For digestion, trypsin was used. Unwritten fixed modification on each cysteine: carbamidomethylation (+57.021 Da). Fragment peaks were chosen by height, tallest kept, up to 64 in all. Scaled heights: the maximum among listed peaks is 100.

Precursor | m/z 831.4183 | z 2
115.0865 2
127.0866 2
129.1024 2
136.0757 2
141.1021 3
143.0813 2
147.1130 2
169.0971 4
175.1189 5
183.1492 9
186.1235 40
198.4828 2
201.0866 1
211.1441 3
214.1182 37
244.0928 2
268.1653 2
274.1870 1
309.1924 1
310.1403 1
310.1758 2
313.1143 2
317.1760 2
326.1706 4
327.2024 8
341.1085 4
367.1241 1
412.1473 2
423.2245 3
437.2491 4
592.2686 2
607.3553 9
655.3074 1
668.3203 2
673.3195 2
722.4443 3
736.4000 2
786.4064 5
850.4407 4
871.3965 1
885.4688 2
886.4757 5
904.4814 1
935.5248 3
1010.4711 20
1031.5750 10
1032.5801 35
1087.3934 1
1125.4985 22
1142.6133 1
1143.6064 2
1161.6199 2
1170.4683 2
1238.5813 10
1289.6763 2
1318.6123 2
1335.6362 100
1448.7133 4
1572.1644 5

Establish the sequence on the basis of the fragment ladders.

Precursor neutral mass is 1660.822 Da (m/z 831.4183, charge state 2+).

y series | from C-terminus | start H2O + H+ (19.018):
y1 175.1189: +156.1011 = R
y2 274.1870: +99.0681 = V
y3 437.2491: +163.0621 = Y
y5 607.3553: +170.1062 = a gap that may be A + V, or G + L/I (this step gives no order)
y6 736.4000: +129.0447 = E
y7 850.4407: +114.0407 = N
y8 1010.4711: +160.0304 = C(+57.02)
y9 1125.4985: +115.0274 = D
y10 1238.5813: +113.0828 = L/I
y11 1335.6362: +97.0549 = P
y12 1448.7133: +113.0771 = L/I
What is left from the last y ion to MH+: 213.12 = a gap that may be G + R, or N + V (this step gives no order)

Reading from the N-terminal end, the b series starts at a proton (1.007):
b2 214.1182: +213.1109 = a gap that may be G + R, or N + V (this step gives no order)
b3 327.2024: +113.0842 = L/I

These singly charged ions give only part of the sequence: {213.1109}LPLDCNE{170.1062}YVR. Read L as L or I.

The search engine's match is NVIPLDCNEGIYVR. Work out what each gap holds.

- NV: calculated 213.111, observed 213.1109
- GI: calculated 170.106, observed 170.1062
Its calculated mass is 1660.824 Da, and the precursor gives 1660.822.

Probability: 99%
Marked peaks:
175.1189 y1
274.1870 y2
437.2491 y3
607.3553 y5
736.4000 y6
850.4407 y7
1010.4711 y8
1125.4985 y9
1238.5813 y10
1335.6362 y11
668.3203 y11 2+
1448.7133 y12
214.1182 b2
327.2024 b3
1318.6123 y11-NH3
309.1924 b3-H2O
310.1758 b3-NH3
186.1235 a2
183.1492 int IP-CO
211.1441 int IP
244.0928 int NE
326.1706 int PLD
136.0757 Imm-Y